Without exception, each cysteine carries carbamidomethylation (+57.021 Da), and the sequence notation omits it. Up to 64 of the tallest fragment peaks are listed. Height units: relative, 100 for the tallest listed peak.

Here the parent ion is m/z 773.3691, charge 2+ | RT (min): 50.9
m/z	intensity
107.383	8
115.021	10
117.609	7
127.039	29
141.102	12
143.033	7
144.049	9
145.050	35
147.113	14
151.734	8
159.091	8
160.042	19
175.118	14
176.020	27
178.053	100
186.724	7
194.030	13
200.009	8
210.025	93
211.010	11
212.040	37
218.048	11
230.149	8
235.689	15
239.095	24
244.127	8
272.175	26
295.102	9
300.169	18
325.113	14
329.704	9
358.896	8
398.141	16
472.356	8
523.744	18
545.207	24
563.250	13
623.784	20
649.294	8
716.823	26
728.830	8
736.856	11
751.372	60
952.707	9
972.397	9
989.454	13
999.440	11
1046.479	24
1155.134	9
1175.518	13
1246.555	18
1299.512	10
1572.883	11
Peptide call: LWAEGPKDDSNSAR
Match probability: 99%
Molecular formula: C65H100N20O24 | Cleavages seen: 7 of 13 | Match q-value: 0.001 | Order not shown by the fragments: P6-D8, D9-A13
Fragment matches: 175.118 (y1 +R); 649.294 (y6); 989.454 (y9 +PKD); 1046.479 (y10 +G); 523.744 (y10++); 1175.518 (y11 +E); 1246.555 (y12 +A); 623.784 (y12++); 716.823 (y13++ +W); 300.169 (b2 +LW); 272.175 (a2); 159.091 (immonium W)

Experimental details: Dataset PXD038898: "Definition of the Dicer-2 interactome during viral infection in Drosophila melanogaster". Sample organism: Drosophila melanogaster. Recorded for this sample: material: whole adult flies; extract: anti-GFP immunoprecipitate. The enzyme used for digestion was trypsin. Data acquired on Q Exactive.